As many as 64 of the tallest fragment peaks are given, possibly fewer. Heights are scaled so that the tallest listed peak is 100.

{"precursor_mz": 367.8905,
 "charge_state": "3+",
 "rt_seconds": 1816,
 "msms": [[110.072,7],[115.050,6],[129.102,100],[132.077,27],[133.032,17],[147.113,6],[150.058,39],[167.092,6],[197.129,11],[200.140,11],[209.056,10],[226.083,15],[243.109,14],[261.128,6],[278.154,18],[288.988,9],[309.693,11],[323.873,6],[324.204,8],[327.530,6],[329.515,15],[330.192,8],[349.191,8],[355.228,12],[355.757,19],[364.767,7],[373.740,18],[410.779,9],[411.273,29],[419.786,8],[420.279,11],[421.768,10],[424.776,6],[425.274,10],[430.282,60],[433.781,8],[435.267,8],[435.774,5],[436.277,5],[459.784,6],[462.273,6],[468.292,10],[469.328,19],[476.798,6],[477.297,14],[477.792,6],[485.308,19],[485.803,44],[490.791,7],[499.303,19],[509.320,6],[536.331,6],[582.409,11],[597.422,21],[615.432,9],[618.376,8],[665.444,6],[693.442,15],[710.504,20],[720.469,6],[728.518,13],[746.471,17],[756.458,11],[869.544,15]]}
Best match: NQLKRIAKM, probability 99%
Mods: none
Calculated mass: 1100.6488 Da
Matched intensity: 33%
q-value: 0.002
From protein: Tetratricopeptide repeat protein 21B (TTC21B, Q7Z4L5)
Location: 1178-1186
Species: Homo sapiens
Order not fixed by the main ion series: N1-Q2
Annotation: 150.06 is y1; 226.08 is b2-NH3; 243.11 is b2; 261.13 is y2-NH3; 278.15 is y2; 309.69 is y5(2+); 349.19 is y3; 373.74 is y6(2+); 421.77 is y7-NH3(2+); 430.28 is y7(2+); 462.27 is y4; 468.29 is b8-NH3(2+); 469.33 is internal KRIA; 485.80 is y8-NH3(2+); 618.38 is y5; 746.47 is y6

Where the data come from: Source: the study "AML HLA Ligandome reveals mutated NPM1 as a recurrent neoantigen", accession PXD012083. The sample comes from Homo sapiens. Cell lysis, HLA class I capture with W6/32 or HLA-DR capture with L243 on Protein A Sepharose, acetic acid elution, MWCO filtration, C18 StageTip desalting; nanoLC-MS/MS on in-house C18 columns, Orbitrap Elite (patients) or Fusion Lumos (cell lines). Recorded for this sample: clinical group: acute myeloid leukemia; extract: HLA-bound peptides (immunoprecipitation). Undigested sample; no protease applied. Which fragmentation method? HCD.